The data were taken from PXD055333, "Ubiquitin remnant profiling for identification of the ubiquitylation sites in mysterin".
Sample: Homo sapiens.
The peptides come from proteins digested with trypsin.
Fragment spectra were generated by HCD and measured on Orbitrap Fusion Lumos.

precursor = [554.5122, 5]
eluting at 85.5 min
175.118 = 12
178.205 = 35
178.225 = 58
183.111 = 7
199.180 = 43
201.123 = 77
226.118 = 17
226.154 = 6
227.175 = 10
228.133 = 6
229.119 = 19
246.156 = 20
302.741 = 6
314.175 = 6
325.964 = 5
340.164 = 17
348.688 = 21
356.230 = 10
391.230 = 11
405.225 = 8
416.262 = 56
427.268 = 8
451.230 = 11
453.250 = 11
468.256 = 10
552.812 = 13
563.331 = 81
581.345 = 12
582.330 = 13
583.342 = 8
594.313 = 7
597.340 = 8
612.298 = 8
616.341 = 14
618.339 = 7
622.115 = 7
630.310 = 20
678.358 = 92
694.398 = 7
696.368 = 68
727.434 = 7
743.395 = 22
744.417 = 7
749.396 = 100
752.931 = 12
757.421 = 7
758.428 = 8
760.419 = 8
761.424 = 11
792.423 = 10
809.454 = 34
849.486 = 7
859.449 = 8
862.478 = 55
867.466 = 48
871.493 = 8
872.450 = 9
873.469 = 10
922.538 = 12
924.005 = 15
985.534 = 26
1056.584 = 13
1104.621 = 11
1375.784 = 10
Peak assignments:
175.12 y1 +R
246.16 y2 +A
416.26 y4 +GL
563.33 y5 +F
678.36 y6 +D
749.40 y7 +A
862.48 y8 +L
1104.62 y9 +K(+114.04)
552.81 y9^2
1375.78 y12 +GTI
867.47 y15^2 +DDK
924.01 y16^2 +I
616.34 y16^3
229.12 b2 +DL
582.33 b5 +KPQ
696.37 b6 +N
348.69 b6^2
809.45 b7 +L
405.23 b7^2
922.54 b8 +L
792.42 b7-NH3
201.12 a2
199.18 int. LL-CO
226.12 int. PQ
226.15 int. KP
227.18 int. LL
228.13 int. NL
340.16 int. PQN
356.23 int. IK(+114.04)
427.27 int. K(+114.04)LA
453.25 int. PQNL
468.26 int. KPQN
Best hit: DLKPQNLLIDDKGTIK(+114.04)LADFGLAR [98%]
PTMs: a diglycine remnant of ubiquitin on K16 | Molecular formula: C123H206N34O38 | Precursor mass error: +0.5 ppm | Matched intensity: 71% | Organism: Homo sapiens | Precursor neutral mass: 2767.525 Da | Stretches of unproven order: D1-L2, K3-Q5, D10-K12, G13-I15, G21-L22